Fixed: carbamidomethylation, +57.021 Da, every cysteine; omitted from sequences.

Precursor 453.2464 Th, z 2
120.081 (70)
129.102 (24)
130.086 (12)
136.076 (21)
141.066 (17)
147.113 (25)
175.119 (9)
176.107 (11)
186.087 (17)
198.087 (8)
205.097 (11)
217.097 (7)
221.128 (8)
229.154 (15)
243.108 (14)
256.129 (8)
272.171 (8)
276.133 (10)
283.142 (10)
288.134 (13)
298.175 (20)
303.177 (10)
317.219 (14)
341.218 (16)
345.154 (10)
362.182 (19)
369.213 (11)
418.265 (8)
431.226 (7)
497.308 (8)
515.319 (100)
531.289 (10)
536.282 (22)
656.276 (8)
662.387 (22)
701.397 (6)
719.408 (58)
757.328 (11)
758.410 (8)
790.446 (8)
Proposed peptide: FGAVLDGAR
Confidence: fairly high
Lower-ranked matches: none
Elemental formula: C40H64N12O12
Calculated mass: 904.4767 Da
Explained intensity: 19%
Cleavages seen: 6 of 8
From protein: Kinesin-like protein KIF12 (Kif12, Q9D2Z8)
Residues: 66-74
Species: Mus musculus
Order taken from the database: L5-D6, G7-A8
Peak labels: 175.119 y1+; 303.177 y3+; 531.289 y5+; 701.397 y7+; 758.410 y8+; 205.097 b2+; 276.133 b3+; 120.081 Imm-F
Apparently also in the isolation window: GGAGFPTGLK, 2+, precursor 452.75. Ions: 147.113 y1+; 186.087 b3+; 243.108 b4+; 317.219 y3+; 418.265 y4+; 515.319 y5+; 662.387 y6+; 719.408 y7+; 790.446 y8+

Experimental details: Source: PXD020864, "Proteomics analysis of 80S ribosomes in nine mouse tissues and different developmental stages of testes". The biological material was derived from Mus musculus. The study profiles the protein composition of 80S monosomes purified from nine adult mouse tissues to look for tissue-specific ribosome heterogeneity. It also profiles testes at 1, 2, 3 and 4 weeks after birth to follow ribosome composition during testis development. The sample: material: kidney; time: adult; extract: 80S ribosome (monosome) proteins. The peptides come from proteins digested with trypsin. Fragmentation was carried out by HCD, with Orbitrap Fusion Lumos as the instrument.